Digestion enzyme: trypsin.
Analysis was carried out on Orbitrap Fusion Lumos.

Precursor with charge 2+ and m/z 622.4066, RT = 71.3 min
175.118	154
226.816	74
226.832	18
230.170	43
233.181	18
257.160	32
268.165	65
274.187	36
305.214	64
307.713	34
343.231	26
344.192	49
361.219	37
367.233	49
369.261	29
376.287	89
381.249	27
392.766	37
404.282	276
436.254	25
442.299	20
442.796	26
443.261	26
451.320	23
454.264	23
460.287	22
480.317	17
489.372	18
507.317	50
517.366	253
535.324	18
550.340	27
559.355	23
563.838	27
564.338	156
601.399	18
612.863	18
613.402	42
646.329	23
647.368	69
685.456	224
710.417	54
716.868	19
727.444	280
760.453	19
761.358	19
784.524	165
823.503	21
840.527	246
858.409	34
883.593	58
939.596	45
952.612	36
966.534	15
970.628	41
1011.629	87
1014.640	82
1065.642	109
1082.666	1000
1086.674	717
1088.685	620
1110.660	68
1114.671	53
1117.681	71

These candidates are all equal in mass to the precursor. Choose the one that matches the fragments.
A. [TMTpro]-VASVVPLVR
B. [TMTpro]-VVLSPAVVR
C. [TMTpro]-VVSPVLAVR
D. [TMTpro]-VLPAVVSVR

D fits best. Match counts for b and y ions: 5 for A, 5 for B, 5 for C and 13 for D.

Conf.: confident
Annotation: y1 at 175.118, y2-NH3 at 257.160, internal PAV at 268.165, y2 at 274.187, cleaved tag at 305.214, y3-NH3 at 344.192, y3 at 361.219, internal PAVV at 367.233, a1 at 376.287, internal LPAV at 381.249, b1 at 404.282, y4-NH3 at 443.261, internal PAVVS at 454.264, y4 at 460.287, a2 at 489.372, b2 at 517.366, y5 at 559.355, precursor-H2O++ at 613.402, b4 at 685.456, y7-NH3 at 710.417, y7 at 727.444, b5 at 784.524, y8-NH3 at 823.503, y8 at 840.527, b6 at 883.593, b7-H2O at 952.612, b7 at 970.628